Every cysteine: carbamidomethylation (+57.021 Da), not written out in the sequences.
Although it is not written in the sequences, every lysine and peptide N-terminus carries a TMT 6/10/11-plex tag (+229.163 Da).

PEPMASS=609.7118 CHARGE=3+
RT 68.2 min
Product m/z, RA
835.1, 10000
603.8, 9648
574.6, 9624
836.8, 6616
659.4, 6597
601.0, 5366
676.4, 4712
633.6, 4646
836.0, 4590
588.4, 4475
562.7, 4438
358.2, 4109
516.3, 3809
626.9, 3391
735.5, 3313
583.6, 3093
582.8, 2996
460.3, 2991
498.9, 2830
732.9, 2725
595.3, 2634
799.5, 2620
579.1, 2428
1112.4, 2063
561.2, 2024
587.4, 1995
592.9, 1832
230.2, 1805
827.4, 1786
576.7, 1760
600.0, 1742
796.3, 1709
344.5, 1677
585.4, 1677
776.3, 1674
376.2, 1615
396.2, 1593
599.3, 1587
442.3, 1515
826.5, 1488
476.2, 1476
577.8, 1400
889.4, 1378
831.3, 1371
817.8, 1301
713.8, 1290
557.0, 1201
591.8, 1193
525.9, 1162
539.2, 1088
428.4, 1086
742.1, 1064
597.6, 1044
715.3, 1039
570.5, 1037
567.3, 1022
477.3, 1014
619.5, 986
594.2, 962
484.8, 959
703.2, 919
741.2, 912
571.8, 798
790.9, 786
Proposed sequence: QKPALQQVLSTR
Reliability: 99%
Bonds covered: 10 of 11
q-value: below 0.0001
Protein: Mediator of RNA polymerase II transcription subunit 16 (Med16, Q6PGF3)
Position in protein: 501-512
Explained peaks: 476.2: y_4, 703.2: y_6, 1112.4: y_10, 557.0: y_10++, 735.5: y_11++, 358.2: b_1, 715.3: b_2, 442.3: b_4++, 498.9: b_5++, 562.7: b_6++, 626.9: b_7++, 676.4: b_8++, 732.9: b_9++, 776.3: b_10++, 827.4: b_11++, 603.8: precursor-H2O+++

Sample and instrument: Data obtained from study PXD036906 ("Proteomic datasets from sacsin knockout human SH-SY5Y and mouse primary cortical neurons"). The biological source of the sample is Mus musculus. Digestion was done with trypsin. Fragmentation method: CID. Fragments were measured at unit resolution, so match them within 0.5 m/z.